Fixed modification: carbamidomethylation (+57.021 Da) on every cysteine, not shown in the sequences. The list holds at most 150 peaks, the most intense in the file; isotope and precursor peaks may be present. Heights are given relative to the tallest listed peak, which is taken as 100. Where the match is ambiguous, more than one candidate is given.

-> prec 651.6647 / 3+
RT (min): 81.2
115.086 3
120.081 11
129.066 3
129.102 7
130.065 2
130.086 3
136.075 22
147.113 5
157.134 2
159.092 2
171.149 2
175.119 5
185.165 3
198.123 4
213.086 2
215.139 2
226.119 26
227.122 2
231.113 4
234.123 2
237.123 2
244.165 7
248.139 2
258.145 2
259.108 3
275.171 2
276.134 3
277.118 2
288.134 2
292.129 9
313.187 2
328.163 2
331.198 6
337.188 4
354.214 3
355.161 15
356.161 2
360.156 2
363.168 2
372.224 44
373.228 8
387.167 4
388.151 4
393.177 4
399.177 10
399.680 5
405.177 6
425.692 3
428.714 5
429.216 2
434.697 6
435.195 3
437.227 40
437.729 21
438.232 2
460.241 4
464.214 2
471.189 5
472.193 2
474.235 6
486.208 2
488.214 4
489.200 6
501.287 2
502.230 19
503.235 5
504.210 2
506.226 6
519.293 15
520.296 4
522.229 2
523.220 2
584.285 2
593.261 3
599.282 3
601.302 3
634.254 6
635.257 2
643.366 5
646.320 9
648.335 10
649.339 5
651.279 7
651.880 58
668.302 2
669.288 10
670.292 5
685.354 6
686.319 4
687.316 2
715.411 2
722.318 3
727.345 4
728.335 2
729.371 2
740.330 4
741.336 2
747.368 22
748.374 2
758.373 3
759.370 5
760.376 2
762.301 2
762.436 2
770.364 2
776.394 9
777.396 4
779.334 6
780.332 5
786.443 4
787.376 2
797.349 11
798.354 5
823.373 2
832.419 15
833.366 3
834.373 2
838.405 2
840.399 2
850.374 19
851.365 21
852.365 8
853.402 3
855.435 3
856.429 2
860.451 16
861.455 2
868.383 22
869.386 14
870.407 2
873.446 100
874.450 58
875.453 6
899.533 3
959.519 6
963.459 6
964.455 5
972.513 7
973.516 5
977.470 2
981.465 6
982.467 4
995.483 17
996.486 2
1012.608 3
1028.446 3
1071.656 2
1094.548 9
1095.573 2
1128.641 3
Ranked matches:
#1 QFETYQALVPQEFPQK (prob. 0.99)
Molecular formula: C91H133N21O27 | Theoretical neutral mass: 1951.9680 Da | Error: +2.2 ppm | Explained intensity: 65% | Bond coverage: 14 of 15 | Source protein: Chloroplast lumen common family protein (KIW84_052083, A0A9D4WP59) | Location: 303-318 | Protein's organism: Pisum sativum | Measured neutral mass: 1951.972 Da | Residues the ladder does not order: Q1-F2
Ion assignments: 120.08 = imm(F); 129.10 = y1-H2O; 130.09 = y1-NH3; 136.08 = imm(Y); 147.11 = y1; 198.12 = internal PQ-CO; 226.12 = internal PQ; 227.12 = internal PQ isotope; 248.14 = a2; 258.15 = y2-NH3; 259.11 = b2-NH3; 275.17 = y2; 276.13 = b2; 277.12 = internal FE; 292.13 = internal YQ; 313.19 = internal QAL; 354.21 = y3-H2O; 355.16 = internal PQE; 356.16 = internal PQE isotope; 363.17 = internal YQA; 372.22 = y3; 373.23 = y3 isotope; 387.17 = b3-H2O; 388.15 = b3-NH3; 393.18 = internal TYQ; 405.18 = b3; 428.71 = y7-NH3 2+; 429.22 = y7-NH3 2+ isotope; 437.23 = y7 2+; 437.73 = y7 2+ isotope; 438.23 = y7 2+ 2nd isotope; 464.21 = internal TYQA; 488.21 = b4-H2O; 489.20 = b4-NH3; 502.23 = internal PQEF; 503.24 = internal PQEF isotope; 506.23 = b4; 519.29 = y4; 520.30 = y4 isotope; 599.28 = internal PQEFP; 648.34 = y5; 649.34 = y5 isotope; 669.29 = b5; 670.29 = b5 isotope; 727.35 = internal PQEFPQ; 759.37 = y6-NH3; 760.38 = y6-NH3 isotope; 776.39 = y6; 777.40 = y6 isotope; 779.33 = b6-H2O; 780.33 = b6-H2O isotope; 797.35 = b6; 798.35 = b6 isotope; 850.37 = b7-H2O; 851.37 = b7-NH3; 852.37 = b7-NH3 isotope; 855.44 = y7-H2O; 868.38 = b7; 869.39 = b7 isotope; 873.45 = y7; 874.45 = y7 isotope; 875.45 = y7 2nd isotope; 963.46 = b8-H2O; 964.46 = b8-H2O isotope; 972.51 = y8; 973.52 = y8 isotope; 981.47 = b8; 982.47 = b8 isotope
Probably co-isolated: KAQVEEFYVITWESPK, 3+, precursor 652.00. Ions: 244.17 = y2; 331.20 = y3; 460.24 = y4; 646.32 = y5; 685.35 = b6; 747.37 = y6; 832.42 = b7; 860.45 = y7; 959.52 = y8; 995.48 = b8; 1094.55 = b9

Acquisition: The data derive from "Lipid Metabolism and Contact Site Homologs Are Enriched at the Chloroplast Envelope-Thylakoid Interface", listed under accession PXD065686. The sample was prepared from Lathyrus oleraceus. Sample conditions: material: chloroplast membrane fraction; extract: sucrose gradient membrane fraction, in-gel tryptic digest. Protease used: trypsin. For these measurements the instrument was Orbitrap Eclipse.